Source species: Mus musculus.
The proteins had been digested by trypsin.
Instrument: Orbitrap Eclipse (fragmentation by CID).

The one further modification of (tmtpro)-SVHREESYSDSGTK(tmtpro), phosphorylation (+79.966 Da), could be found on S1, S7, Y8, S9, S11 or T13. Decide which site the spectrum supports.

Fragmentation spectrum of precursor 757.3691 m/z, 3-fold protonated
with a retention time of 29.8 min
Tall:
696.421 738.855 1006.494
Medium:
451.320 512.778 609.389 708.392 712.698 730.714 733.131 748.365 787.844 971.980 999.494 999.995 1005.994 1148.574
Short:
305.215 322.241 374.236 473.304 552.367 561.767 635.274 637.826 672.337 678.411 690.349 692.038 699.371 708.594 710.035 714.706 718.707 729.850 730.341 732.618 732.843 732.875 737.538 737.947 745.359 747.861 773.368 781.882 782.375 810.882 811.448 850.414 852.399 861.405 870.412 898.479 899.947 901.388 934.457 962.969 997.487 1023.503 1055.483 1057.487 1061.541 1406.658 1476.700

S1 fits y(12) 2+ at 850.414, y(13) 2+ at 899.947 and y(8) at 1148.574; the alternative, S7, fails to. The ions y(12) 2+ at 850.414, y(13) 2+ at 899.947 and y(8) at 1148.574 fit S1 and not Y8. Supporting ion data: y(6) at 898.479, y(13) 2+ at 899.947 and y(8) at 1148.574. Fit: S1, not S9. (tmtpro)-S(ph)VHREESYSDSGTK(tmtpro), modified at S1.

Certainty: very high
Ion assignments: 738.855 = b(10)-H3PO4 2+, 696.421 = y(4), 787.844 = b(10) 2+, 451.320 = y(1), 512.778 = b(6)-H3PO4 2+, 1148.574 = y(8), 609.389 = y(3), 899.947 = y(13) 2+, 898.479 = y(6), 678.411 = y(4)-H2O, 782.375 = b(11)-H3PO4 2+, 861.405 = b(13)-H3PO4 2+, 850.414 = y(12) 2+, 552.367 = y(2), 1476.700 = b(10)-H3PO4, 811.448 = y(5), 561.767 = b(6) 2+, 637.826 = b(8)-H3PO4 2+, 473.304 = b(2)-H3PO4, 781.882 = y(11) 2+, 1406.658 = y(10), 1061.541 = y(7), 305.215 = tag ion, 901.388 = b(13)-H2O 2+, 810.882 = b(12)-H3PO4 2+, 773.368 = y(11)-NH3 2+